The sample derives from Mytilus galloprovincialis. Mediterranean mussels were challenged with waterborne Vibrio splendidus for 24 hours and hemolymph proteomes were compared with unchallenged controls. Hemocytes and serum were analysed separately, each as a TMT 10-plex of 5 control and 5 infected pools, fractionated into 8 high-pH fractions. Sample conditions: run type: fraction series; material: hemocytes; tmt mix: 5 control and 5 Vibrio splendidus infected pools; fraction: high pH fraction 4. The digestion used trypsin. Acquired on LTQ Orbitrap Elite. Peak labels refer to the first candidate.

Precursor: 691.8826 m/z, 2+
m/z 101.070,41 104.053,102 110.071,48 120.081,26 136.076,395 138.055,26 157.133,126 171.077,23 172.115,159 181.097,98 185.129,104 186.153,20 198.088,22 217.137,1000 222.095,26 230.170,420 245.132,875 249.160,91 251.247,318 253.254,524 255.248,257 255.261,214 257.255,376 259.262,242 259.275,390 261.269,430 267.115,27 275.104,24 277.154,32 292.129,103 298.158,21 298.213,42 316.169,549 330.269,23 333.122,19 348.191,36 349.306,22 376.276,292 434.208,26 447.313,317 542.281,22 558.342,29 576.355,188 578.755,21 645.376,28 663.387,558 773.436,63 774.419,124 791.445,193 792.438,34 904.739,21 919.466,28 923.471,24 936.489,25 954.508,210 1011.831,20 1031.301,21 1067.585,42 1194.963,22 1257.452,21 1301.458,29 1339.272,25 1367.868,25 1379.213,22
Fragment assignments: 101.070: imm(Q), 104.053: imm(M), 136.076: imm(Y), 157.133: internal LA-CO, 185.129: internal LA, 217.137: a2, 230.170: cleaved tag, 245.132: b2, 249.160: internal LY-CO, 277.154: internal LY, 292.129: internal YQ, 298.158: b3-H2O, 298.213: internal LAL, 316.169: b3, 348.191: internal ALY, 376.276: y1, 447.313: y2, 558.342: y3-H2O, 576.355: y3, 645.376: y4-H2O, 663.387: y4, 773.436: y5-H2O, 774.419: y5-NH3, 791.445: y5, 954.508: y6, 1067.585: y7
Interpretation: MLALYQSEAK[+229.1629]
Confidence: 0.99
Other possibilities: n/a
Modifications: a TMT 6/10/11-plex tag on K10 | Formula: C59[13C]4H104N13[15N]O18S | Theoretical neutral mass: 1381.7478 Da | Protein match: Succinate dehydrogenase [ubiquinone] iron-sulfur subunit, mitochondrial (MGAL_10B013957, A0A8B6BH70) | Precursor neutral mass: 1381.751 Da